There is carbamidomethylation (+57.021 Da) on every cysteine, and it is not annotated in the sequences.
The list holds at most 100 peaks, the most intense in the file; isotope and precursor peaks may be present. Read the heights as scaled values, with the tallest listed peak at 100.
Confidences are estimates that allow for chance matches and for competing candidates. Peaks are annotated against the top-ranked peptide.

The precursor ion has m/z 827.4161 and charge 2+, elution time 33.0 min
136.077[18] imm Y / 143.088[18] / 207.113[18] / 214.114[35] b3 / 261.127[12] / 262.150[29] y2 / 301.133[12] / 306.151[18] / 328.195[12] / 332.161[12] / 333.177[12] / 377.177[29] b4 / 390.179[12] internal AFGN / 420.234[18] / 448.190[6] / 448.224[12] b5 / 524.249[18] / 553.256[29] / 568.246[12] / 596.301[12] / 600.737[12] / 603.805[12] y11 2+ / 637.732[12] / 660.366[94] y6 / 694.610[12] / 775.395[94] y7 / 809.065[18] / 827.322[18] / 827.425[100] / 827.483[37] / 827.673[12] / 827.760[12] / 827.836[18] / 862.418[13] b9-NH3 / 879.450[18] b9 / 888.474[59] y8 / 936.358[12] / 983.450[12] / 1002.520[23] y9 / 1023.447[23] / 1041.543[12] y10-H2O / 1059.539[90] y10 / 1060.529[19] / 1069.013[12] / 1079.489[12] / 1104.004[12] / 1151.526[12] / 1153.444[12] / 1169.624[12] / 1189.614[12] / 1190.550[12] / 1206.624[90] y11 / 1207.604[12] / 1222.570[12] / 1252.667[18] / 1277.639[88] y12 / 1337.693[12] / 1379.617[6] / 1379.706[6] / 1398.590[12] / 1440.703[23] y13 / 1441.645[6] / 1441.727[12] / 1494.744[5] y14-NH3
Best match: AAAYAFGNIDPTSISR 0.99
Precursor mass error: +1.1 ppm
Backbone bonds with an ion: 9 of 15
Species: Actinidia chinensis

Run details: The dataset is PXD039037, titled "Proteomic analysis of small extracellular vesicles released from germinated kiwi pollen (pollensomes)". The biological source of the sample is Actinidia chinensis. Conditions of this sample: material: extracellular vesicles from pollen; treatment: germinated pollen; medium: germination medium (10% sucrose, boric acid, calcium nitrate). Proteins were digested with trypsin. Note that the instrument was TripleTOF 6600.